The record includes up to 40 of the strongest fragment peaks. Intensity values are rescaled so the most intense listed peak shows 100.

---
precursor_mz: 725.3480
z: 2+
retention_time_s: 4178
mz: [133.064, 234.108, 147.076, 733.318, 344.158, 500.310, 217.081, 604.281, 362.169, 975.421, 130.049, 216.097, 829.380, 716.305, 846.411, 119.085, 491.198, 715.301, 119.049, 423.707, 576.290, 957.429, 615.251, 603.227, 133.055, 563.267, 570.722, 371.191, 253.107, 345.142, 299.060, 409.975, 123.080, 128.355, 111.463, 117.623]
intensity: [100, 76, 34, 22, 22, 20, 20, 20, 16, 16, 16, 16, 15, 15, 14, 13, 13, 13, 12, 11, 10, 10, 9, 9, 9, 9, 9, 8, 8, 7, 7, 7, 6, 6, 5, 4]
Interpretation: TM[Oxidation]QNLEIELQSQ
How sure: very strong, 99%
PTMs: oxidation on M2 | Formula: C59H100N16O24S | Mass error: -0.2 ppm | Intensity explained: 55% | Bond coverage: 7 of 11 | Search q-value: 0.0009 | From protein: Keratin, type I cytoskeletal 14 (KRT14, P02533) | Protein positions: 337-348 | Organism: Homo sapiens | Order taken from the database: T1-N4, E8-L9
Matched peaks: 130.049 (y(1)-NH3), 147.076 (y(1)), 216.097 (y(2)-H2O), 217.081 (y(2)-NH3), 234.108 (y(2)), 344.158 (y(3)-H2O), 345.142 (y(3)-NH3), 362.169 (y(3)), 371.191 (internal-ELQ), 491.198 (b(4)), 604.281 (b(5)), 715.301 (b(6)-H2O), 716.305 (b(6)-NH3), 733.318 (b(6)), 829.380 (b(7)-NH3), 846.411 (b(7)), 957.429 (b(8)-H2O)

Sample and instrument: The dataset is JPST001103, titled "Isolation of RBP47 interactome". The analysed material came from Arabidopsis thaliana. Sample details: material: leaf; extract: anti-GFP immunoprecipitate, on-bead tryptic digest. The protein sample was treated with trypsin for digestion. The spectra were recorded on LTQ Orbitrap.